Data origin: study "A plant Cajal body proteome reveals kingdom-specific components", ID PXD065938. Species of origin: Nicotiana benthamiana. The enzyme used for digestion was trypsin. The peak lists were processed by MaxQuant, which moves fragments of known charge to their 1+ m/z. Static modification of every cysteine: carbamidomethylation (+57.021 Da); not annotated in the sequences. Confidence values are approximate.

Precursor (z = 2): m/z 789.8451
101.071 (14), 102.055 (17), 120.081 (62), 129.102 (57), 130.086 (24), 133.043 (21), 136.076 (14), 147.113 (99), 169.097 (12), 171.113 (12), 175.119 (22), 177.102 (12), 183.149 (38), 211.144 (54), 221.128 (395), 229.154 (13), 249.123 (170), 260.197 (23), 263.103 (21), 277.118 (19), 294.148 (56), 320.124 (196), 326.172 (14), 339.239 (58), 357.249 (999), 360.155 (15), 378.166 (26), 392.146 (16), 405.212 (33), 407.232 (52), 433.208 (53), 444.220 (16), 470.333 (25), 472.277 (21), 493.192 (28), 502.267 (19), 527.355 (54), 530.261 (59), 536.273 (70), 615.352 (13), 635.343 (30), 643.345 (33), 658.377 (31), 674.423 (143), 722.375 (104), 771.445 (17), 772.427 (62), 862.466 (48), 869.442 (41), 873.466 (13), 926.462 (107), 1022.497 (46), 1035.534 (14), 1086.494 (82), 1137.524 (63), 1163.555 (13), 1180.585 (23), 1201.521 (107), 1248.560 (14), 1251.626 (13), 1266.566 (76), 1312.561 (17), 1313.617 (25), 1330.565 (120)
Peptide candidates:
1. TFEDCGFSVELM(+15.99)K [0.99]
Elemental formula: C68H103N15O24S2; Theoretical neutral mass: 1577.6742 Da; Error: +0.9 ppm; Intensity explained: 49%; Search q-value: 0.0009; Precursor neutral mass: 1577.676 Da
Peak annotations:
102.055  imm. E
120.081  imm. F
129.102  y1-H2O+
130.086  y1-NH3+
133.043  imm. C(cam)
147.113  y1+
221.128  a2+
249.123  b2+
277.118  y2-NH3+
294.148  y2+
360.155  b3-H2O+
378.166  b3+
392.146  internal FED
407.232  y3+
472.277  y4-CH4SO+
493.192  b4+
536.273  y4+
635.343  y5+
658.377  y6-CH4SO+
722.375  y6+
862.466  y8-CH4SO+
869.442  y7+
926.462  y8+
1022.497  y9-CH4SO+
1086.494  y9+
1137.524  y10-CH4SO+
1201.521  y10+
1266.566  y11-CH4SO+
1312.561  y11-H2O+
1330.565  y11+